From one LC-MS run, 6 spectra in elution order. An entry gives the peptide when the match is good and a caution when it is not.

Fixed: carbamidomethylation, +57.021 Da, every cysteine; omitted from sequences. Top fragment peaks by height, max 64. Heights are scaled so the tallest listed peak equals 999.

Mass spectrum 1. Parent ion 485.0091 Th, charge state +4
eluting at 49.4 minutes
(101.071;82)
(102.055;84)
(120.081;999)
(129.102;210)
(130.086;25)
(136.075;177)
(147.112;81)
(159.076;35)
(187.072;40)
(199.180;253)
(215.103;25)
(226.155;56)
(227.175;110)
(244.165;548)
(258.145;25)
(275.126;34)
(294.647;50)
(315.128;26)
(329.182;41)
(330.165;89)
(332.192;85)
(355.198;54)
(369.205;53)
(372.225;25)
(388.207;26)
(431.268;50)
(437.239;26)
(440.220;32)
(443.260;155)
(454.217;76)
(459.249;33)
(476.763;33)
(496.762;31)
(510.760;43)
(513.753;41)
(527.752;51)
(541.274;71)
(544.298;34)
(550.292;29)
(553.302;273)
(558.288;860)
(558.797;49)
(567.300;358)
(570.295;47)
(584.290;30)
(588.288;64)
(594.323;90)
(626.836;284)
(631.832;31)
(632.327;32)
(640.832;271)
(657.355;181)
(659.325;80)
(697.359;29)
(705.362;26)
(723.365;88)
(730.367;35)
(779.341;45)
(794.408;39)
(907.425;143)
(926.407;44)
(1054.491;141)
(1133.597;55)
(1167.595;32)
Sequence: LLKN(deam)QRESYFVDAQPK, 0.70; alternatively LLKNQ(deam)RESYFVDAQPK, 0.20
Precursor neutral mass: 1936.007 Da
Ion assignments, taking the likeliest candidate:
147.112 y1
244.165 y2
372.225 y3
443.260 y4
558.288 y5
657.355 y6
329.182 y6^2
227.175 b2
1133.597 b9
567.300 b9^2
640.832 b10^2
129.102 y1-H2O
130.086 y1-NH3
226.155 y2-H2O
355.198 y3-NH3
476.763 b8-H2O^2
631.832 b10-H2O^2
632.327 b10-NH3^2
199.180 a2
159.076 internal DA-CO
187.072 internal DA
215.103 internal VD
315.128 internal DAQ
101.071 imm. Q
102.055 imm. E
120.081 imm. F
136.075 imm. Y

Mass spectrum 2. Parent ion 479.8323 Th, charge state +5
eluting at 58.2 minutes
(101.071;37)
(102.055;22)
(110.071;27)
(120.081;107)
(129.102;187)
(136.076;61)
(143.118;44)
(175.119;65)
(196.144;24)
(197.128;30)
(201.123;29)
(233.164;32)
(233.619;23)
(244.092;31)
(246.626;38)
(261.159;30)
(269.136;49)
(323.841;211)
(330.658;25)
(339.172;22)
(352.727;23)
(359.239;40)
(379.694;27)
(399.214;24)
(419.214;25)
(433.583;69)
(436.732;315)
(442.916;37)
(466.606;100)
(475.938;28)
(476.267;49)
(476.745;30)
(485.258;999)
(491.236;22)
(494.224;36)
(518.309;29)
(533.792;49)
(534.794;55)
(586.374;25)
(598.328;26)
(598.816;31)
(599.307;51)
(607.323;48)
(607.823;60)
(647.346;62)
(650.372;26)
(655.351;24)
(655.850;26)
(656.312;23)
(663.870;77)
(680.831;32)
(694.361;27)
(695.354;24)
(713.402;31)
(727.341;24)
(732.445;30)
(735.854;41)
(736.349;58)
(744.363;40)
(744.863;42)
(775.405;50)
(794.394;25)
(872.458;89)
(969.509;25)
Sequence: SKDYAGDAVQNIKDYAN(deam)DAAHK, 0.55
Precursor neutral mass: 2394.125 Da
Ion assignments:
727.341 y7
680.831 y12^2
744.863 y13^2
794.394 y14^2
494.224 b4
129.102 y1-H2O
735.854 y13-H2O^2
736.349 y13-NH3^2
744.363 b14-H2O^2
101.071 imm. Q
110.071 imm. H
136.076 imm. Y

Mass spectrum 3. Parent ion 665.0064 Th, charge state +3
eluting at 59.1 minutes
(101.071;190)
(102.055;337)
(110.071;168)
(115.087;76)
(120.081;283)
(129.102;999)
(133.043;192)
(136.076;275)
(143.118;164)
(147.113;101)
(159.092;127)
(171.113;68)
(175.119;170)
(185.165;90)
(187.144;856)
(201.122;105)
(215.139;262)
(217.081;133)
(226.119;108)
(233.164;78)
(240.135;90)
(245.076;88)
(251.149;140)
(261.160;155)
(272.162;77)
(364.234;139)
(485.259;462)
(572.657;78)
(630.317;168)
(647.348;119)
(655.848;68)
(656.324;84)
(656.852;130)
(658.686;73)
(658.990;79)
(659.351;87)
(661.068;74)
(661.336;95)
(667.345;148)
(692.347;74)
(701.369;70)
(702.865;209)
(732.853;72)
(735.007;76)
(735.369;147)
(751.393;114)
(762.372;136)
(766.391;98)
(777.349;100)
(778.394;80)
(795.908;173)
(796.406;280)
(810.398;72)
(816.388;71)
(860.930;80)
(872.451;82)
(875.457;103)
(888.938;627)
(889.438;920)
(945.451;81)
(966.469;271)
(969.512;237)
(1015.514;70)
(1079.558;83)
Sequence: TLGEWAGLCKIDSEGKAR selected as M+2, 0.99
Modified residues: only the fixed ones; Precursor neutral mass: 1991.997 Da (M+2 peak)
Ion assignments:
175.119 y1
647.348 y6
762.372 y7
875.457 y8
667.345 y12^2
702.865 y13^2
795.908 y14^2
888.938 y16^2
215.139 b2
272.162 b3
630.317 y6-NH3
187.144 a2
102.055 imm. E
133.043 imm. C(cam)
159.092 imm. W
796.406 y14^2 13C
889.438 y16^2 13C

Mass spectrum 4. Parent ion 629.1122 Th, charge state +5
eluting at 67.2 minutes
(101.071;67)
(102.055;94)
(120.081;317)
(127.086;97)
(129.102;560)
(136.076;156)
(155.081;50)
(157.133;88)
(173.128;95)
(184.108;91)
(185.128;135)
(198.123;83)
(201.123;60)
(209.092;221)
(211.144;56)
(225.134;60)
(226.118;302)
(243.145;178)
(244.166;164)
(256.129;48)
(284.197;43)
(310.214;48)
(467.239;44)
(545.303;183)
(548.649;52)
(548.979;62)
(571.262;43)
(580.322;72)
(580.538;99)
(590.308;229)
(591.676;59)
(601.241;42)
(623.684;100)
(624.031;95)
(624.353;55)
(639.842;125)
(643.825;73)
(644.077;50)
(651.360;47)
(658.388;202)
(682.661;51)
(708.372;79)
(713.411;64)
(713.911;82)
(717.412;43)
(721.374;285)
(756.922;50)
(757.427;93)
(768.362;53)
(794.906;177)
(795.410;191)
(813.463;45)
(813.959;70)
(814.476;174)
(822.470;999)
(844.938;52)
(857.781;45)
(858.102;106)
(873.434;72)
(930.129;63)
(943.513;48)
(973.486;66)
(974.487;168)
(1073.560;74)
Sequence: GPTVTDPNTEKQGEVFYVPRDEN(deam)LGHLK, 0.75
Precursor neutral mass: 3140.525 Da
Ion assignments:
590.308 y10^2
639.842 y11^2
721.374 y12^2
794.906 y13^2
155.081 b2
256.129 b3
129.102 y1-H2O
768.362 b15-H2O^2
127.086 a2
101.071 imm. Q
102.055 imm. E
120.081 imm. F
136.076 imm. Y
795.410 y13^2 13C

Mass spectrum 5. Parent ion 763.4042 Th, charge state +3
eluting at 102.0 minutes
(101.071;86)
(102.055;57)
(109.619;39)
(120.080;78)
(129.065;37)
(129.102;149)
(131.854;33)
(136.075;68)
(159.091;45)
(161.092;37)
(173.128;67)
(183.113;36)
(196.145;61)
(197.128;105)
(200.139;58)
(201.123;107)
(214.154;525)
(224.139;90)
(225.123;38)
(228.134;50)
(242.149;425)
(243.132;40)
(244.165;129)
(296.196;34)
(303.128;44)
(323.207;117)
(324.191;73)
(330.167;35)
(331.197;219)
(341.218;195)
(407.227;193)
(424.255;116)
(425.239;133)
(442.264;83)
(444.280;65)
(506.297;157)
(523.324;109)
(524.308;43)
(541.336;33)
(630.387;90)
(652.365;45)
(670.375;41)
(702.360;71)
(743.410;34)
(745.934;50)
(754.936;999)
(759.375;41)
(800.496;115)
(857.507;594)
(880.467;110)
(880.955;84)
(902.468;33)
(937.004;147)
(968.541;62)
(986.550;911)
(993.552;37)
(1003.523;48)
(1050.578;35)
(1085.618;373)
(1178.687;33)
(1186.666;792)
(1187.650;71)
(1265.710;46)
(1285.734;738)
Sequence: TSNILSDVVDLKTSLPEW(ox)VR, 0.25; alternatively TSNILSDVVDLKTSLP(ox)EWVR, 0.10
Precursor neutral mass: 2287.191 Da
Ion assignments, taking the likeliest candidate:
702.360 y5
902.468 y7
1003.523 y8
880.467 y15^2
937.004 y16^2
993.552 y17^2
1050.578 y18^2
303.128 b3
161.092 a2
102.055 imm. E
159.091 imm. W

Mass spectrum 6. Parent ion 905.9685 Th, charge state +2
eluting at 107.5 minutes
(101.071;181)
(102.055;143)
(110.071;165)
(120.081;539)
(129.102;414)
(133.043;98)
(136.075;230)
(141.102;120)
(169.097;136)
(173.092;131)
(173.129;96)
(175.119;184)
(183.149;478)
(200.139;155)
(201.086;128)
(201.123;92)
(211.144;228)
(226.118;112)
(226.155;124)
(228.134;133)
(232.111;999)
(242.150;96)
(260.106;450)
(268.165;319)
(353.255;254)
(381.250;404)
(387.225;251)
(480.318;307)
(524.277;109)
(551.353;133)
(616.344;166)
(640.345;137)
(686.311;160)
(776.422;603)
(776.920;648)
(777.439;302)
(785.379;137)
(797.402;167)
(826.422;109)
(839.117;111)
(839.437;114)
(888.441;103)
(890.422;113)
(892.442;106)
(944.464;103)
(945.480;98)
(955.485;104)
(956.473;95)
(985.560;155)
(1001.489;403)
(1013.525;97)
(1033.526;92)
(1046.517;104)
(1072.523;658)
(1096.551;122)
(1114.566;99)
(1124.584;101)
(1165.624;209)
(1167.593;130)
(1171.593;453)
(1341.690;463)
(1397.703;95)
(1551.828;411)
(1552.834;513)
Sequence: CVPIGLVAGFCIHPTGL, 0.99
Modified residues: only the fixed ones; Precursor neutral mass: 1809.922 Da
Ion assignments:
387.225 y4
524.277 y5
797.402 y7
944.464 y8
1001.489 y9
1072.523 y10
1171.593 y11
1341.690 y13
1551.828 y15
776.422 y15^2
260.106 b2
640.345 b6
133.043 a1
232.111 a2
183.149 internal PI-CO
211.144 internal PI
228.134 internal VAG
268.165 internal PIG
381.250 internal PIGL
480.318 internal PIGLV
551.353 internal PIGLVA
110.071 imm. H
120.081 imm. F
776.920 y15^2 13C
1552.834 y15 13C

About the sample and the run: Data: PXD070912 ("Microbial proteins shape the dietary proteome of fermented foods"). Sample details: material: tempeh; extract: SDS lysate, S-Trap tryptic peptides. Enzymatic digestion was performed using trypsin. The peptide ions were fragmented by HCD; the mass spectrometer was Orbitrap Exploris 480.